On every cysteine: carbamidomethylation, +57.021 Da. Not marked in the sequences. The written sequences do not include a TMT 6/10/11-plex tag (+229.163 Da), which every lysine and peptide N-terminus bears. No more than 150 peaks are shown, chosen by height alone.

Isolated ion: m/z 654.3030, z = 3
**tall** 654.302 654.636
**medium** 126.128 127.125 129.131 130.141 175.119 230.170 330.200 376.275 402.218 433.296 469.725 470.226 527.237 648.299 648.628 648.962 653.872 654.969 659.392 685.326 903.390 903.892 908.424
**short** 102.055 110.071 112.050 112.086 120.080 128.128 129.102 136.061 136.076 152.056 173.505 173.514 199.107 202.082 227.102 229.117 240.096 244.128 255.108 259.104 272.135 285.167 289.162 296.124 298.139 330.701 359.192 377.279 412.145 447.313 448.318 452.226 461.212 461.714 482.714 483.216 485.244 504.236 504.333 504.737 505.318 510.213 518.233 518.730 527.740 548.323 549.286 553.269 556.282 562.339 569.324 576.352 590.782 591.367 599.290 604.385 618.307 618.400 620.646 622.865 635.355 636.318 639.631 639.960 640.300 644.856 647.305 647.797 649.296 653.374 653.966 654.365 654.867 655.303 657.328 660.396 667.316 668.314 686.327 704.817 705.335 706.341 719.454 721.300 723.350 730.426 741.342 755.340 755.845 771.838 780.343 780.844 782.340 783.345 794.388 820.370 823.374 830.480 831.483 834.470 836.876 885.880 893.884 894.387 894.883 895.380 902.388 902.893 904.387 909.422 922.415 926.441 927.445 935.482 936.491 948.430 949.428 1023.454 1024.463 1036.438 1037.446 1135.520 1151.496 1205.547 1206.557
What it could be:
1) GDFSSANN[Deamidated]RDNTYNR 0.99
Modifications: deamidation on N8; Calculated monoisotopic mass: 1959.8874 Da; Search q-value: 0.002; Protein match: Fibrinogen alpha chain (FGA, P02671); Organism: Homo sapiens; Measured neutral mass: 1959.887 Da
Fragment ions: y1 = 175.119, y2 = 289.162, y3 = 452.226, y4 = 553.269, y5 = 667.316, y6 = 782.340, y7 2+ = 469.725, y8 2+ = 527.237, y13 2+ = 780.343, b2 = 402.218, b3 = 549.286, b4 = 636.318, b5 = 723.350, b6 = 794.388, b7 = 908.424, b8 = 1023.454, b10 2+ = 647.797, b11 2+ = 704.817, b12 2+ = 755.340, b13 2+ = 836.876, y2-NH3 = 272.135, y7-NH3 2+ = 461.212, y8-NH3 = 1036.438, y8-H2O 2+ = 518.233, y13-NH3 2+ = 771.838, b4-H2O = 618.307, b5-H2O = 705.335, prec-H2O 3+ = 648.299, prec-NH3 3+ = 648.628, prec 3+ = 654.302, immonium R-NH3 = 112.086, immonium F = 120.080, immonium Y = 136.076, whole tag = 230.170, reporter = 126.128, reporter = 127.125, reporter = 128.128, reporter = 129.131, reporter = 130.141, y7-NH3 2+ 13C = 461.714, y7 2+ 13C = 470.226, y8-H2O 2+ 13C = 518.730, y8 2+ 13C = 527.740, prec-NH3 3+ 13C = 648.962, prec-NH3 3+ 13C2 = 649.296, prec 3+ 13C = 654.636, prec 3+ 13C2 = 654.969, prec 3+ 13C3 = 655.303, y5 13C = 668.314, b5-H2O 13C = 706.341, b12 2+ 13C = 755.845, y13 2+ 13C = 780.844, y6 13C = 783.345, b7 13C = 909.422, b8 13C = 1024.463, y8-NH3 13C = 1037.446

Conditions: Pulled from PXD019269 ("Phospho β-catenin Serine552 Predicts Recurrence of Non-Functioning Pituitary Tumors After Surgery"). The sample is from Homo sapiens. Conditions of this sample: material: pituitary tumour tissue; clinical group: non-functioning pituitary tumour; extract: TiO2 phosphopeptide enrichment; tmt channels: non-invasive/non-recurrent (126), invasive (127, 129), recurrent (130); fraction: bRPLC fraction 10. Digest: trypsin. Instrument: LTQ Orbitrap, HCD.